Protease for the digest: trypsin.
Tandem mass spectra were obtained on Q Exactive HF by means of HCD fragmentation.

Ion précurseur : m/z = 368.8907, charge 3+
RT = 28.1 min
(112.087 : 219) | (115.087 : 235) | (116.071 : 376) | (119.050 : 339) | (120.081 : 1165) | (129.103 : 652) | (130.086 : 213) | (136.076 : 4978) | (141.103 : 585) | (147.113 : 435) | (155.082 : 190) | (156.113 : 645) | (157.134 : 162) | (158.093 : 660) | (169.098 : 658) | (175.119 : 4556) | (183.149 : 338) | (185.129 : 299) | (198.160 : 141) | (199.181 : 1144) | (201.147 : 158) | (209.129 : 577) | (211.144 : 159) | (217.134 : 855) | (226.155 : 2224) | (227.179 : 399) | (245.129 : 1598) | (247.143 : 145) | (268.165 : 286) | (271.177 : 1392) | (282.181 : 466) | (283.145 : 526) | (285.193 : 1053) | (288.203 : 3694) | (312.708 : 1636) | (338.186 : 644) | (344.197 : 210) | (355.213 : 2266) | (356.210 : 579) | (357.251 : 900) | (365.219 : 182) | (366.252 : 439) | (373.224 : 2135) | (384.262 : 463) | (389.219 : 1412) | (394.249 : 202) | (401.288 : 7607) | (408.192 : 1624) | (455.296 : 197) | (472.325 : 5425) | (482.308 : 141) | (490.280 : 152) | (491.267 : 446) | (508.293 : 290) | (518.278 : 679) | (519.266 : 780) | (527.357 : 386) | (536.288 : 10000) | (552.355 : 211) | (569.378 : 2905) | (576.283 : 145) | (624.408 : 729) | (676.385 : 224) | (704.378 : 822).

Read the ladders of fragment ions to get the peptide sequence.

Precursor (3+) at m/z 368.8907: neutral mass 1103.650 Da.

Stepping through the y ions from the C-terminus, beginning from water plus a proton (19.018):
y1 175.119: +156.101 = R
y2 288.203: +113.084 = L/I
y3 401.288: +113.085 = L/I
y4 472.325: +71.037 = A
y5 569.378: +97.053 = P
What remains between the final y ion and the whole peptide (MH+)? 535.28 = a stretch that the mass alone does not identify

The b series goes from the N-terminus, and its starting value is a proton (1.007):
b2 226.155: +225.148 = a gap that could be K + P
b3 373.224: +147.069 = F
b4 536.288: +163.064 = Y
b6 704.378: +168.090 = a gap that could be A + P
Spacing between the final b ion and MH+ minus water: 382.27 = a stretch that the mass alone does not identify

From these steps alone: [225.148]FYPALLR. Leu and Ile weigh the same, so both are written L.

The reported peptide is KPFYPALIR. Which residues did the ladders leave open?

- KP: calculated 225.148, observed 225.148
Whole peptide: calculated 1103.649 Da, measured 1103.650.

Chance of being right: 0.99
Marked peaks:
* 112.09 = imm. R-NH3
* 120.08 = imm. F
* 136.08 = imm. Y
* 141.10 = internal PA-CO
* 157.13 = internal AL-CO
* 158.09 = y1-NH3
* 169.10 = internal PA
* 175.12 = y1
* 185.13 = internal AL
* 198.16 = a2
* 201.15 = y3++
* 209.13 = b2-NH3
* 217.13 = internal PF-CO
* 226.16 = b2
* 245.13 = internal PF
* 271.18 = y2-NH3
* 282.18 = internal PAL
* 285.19 = y5++
* 288.20 = y2
* 355.21 = b3-H2O
* 373.22 = b3
* 384.26 = y3-NH3
* 401.29 = y3
* 408.19 = internal PFY
* 455.30 = y4-NH3
* 472.33 = y4
* 508.29 = a4
* 518.28 = b4-H2O
* 519.27 = b4-NH3
* 536.29 = b4
* 552.36 = y5-NH3
* 569.38 = y5
* 576.28 = internal PFYPA
* 676.39 = a6
* 704.38 = b6
Apparently also in the isolation window: LPGIPIK (2+, m/z 369.25): y1 147.11, b2 211.14, b3 268.17, y3 357.25, y5 527.36, y6 624.41